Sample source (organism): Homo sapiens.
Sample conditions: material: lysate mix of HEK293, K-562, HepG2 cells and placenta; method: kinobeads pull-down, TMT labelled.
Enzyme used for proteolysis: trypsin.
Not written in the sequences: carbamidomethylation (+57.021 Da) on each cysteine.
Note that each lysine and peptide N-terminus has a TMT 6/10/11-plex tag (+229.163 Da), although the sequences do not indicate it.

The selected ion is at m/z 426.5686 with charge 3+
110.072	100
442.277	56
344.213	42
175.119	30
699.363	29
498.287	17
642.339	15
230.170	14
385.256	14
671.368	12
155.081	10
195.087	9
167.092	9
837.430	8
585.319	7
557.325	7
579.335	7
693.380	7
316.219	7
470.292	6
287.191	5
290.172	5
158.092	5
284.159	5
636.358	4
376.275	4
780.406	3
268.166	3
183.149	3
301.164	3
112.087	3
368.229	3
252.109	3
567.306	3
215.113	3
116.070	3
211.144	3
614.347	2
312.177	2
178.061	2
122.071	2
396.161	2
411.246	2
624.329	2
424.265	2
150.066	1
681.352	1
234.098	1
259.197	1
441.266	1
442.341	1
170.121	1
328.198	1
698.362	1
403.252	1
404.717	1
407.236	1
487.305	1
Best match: GGPGSGGHGPLR
Chance of being right: 99%
Mods: only the fixed ones | Intensity explained: 92% | Bond coverage: 10 of 11 | Protein's organism: Homo sapiens | Measured neutral mass: 1276.684 Da
Interpreted peaks: 110.07 (imm H), 112.09 (imm R-NH3), 155.08 (int GP), 158.09 (y1-NH3), 167.09 (int GH-CO), 175.12 (y1), 183.15 (int PL-CO), 195.09 (int GH), 211.14 (int PL), 230.17 (tag ion), 252.11 (int GGH), 259.20 (a1), 268.17 (int GPL), 287.19 (b1), 290.17 (y5^2), 316.22 (a2), 344.21 (b2), 368.23 (y3-NH3), 385.26 (y3), 424.27 (y4-H2O), 441.27 (b3), 442.28 (y4), 470.29 (a4), 498.29 (b4), 557.33 (a5), 567.31 (b5-H2O), 579.34 (y5), 585.32 (b5), 614.35 (a6), 624.33 (b6-H2O), 636.36 (y6), 642.34 (b6), 671.37 (a7), 681.35 (b7-H2O), 693.38 (y7), 699.36 (b7), 780.41 (y8), 837.43 (y9)